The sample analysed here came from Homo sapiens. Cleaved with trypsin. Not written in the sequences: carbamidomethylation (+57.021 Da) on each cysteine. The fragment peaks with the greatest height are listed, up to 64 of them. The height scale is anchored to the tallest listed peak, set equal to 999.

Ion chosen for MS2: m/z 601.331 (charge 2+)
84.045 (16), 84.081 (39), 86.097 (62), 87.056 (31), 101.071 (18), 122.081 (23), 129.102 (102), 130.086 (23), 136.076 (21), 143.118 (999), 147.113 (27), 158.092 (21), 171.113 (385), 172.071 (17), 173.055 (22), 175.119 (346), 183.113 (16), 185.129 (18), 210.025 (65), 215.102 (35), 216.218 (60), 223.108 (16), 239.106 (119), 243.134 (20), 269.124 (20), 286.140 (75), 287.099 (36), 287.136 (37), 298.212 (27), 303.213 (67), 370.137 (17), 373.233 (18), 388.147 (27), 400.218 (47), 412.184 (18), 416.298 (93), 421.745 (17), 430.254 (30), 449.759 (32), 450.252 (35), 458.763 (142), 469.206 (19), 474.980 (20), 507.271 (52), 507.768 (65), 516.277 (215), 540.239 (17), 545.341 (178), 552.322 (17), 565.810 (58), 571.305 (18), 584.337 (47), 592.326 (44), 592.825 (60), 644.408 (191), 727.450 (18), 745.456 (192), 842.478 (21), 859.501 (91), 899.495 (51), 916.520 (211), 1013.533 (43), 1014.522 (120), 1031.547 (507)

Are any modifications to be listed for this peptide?
No, none to report.

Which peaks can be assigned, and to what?
y1: 175.119
y2: 303.213
y3: 416.298
y4: 545.341
y5: 644.408
y6: 745.456
y6++: 373.233
y7: 859.501
y7++: 430.254
y8: 916.520
y8++: 458.763
y9: 1031.547
y9++: 516.277
y10++: 565.810
b2: 171.113
b3: 286.140
y1-NH3: 158.092
y6-H2O: 727.450
y7-NH3: 842.478
y8-NH3: 899.495
y8-H2O++: 449.759
y8-NH3++: 450.252
y9-H2O: 1013.533
y9-NH3: 1014.522
y9-H2O++: 507.271
y9-NH3++: 507.768
b6-H2O: 540.239
a2: 143.118
precursor-H2O++: 592.326
internal-GN: 172.071
internal-DG: 173.055
internal-VD: 215.102
internal-EL: 243.134
internal-DGN: 287.099
internal-DGNT: 388.147
imm E-H2O: 84.045
imm K-NH3: 84.081
imm L/I: 86.097
imm N: 87.056
precursor-H2O++ iso1: 592.825

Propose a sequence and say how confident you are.
AVDGNTVELKR, high

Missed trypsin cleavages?
1, on the C-terminal side of K10.

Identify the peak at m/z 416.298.
At m/z 416.298 the ion is y3, which denotes the last 3 residues (LKR), charge 1+.

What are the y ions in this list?
y1, y2, y3, y4, y5, y6, y7, y8, y9 and y10.